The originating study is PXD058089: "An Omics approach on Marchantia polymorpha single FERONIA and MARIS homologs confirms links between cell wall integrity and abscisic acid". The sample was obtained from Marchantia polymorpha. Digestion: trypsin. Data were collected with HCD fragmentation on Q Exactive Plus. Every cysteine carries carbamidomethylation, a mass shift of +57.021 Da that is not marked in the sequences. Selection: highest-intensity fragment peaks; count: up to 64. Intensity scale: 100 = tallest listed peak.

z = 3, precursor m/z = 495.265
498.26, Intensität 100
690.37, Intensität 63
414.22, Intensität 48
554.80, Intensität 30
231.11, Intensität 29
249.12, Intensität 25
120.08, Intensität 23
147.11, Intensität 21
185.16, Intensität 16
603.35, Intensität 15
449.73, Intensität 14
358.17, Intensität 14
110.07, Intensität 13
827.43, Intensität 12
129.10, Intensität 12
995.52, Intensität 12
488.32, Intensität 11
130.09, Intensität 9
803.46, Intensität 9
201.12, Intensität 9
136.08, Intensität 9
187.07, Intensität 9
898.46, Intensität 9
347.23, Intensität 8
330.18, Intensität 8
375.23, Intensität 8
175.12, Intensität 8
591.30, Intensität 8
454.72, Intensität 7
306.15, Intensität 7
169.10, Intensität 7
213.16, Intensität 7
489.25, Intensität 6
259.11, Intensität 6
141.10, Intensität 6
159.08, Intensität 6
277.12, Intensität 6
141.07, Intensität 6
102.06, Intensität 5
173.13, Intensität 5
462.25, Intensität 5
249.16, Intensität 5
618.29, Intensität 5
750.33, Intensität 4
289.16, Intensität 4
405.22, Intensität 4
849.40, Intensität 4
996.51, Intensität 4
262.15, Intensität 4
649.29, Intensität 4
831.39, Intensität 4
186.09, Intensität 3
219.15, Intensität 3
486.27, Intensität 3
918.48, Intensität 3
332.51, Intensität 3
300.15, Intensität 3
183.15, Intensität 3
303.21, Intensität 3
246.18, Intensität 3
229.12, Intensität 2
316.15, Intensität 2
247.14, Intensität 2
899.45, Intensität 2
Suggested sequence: EFVLPAHVEDTVK
Conf.: firm, 99%
Modifications: none; Molecular formula: C68H106N16O21; Calculated monoisotopic mass: 1482.7718 Da; Share of listed intensity explained: 64%; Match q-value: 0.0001; Source protein: Uncharacterized protein (AXG93_2381s1380, A0A176VQ56); Protein's organism: Marchantia polymorpha; Order taken from the database: E1-F2, H7-V8, E9-D10
Annotated peaks: y1+ at 147.11, y2+ at 246.18, y3+ at 347.23, y5+ at 591.30, y7+ at 827.43, y7++ at 414.22, y8+ at 898.46, y8++ at 449.73, y9+ at 995.52, y9++ at 498.26, y10++ at 554.80, b2+ at 277.12, y1-H2O+ at 129.10, y1-NH3+ at 130.09, b2-H2O+ at 259.11, b3-H2O+ at 358.17, a1+ at 102.06, a2+ at 249.12, parent-H2O+++ at 489.25, int(PA-CO) at 141.10, int(PA) at 169.10, int(TV-CO) at 173.13, int(VL-CO) at 185.16, int(TV) at 201.12, int(VL) at 213.16, int(FV-CO) at 219.15, int(VE) at 229.12, int(FV) at 247.14, int(PAH) at 306.15, int(DTV) at 316.15, int(PAHVED) at 649.29, imm(H) at 110.07, imm(F) at 120.08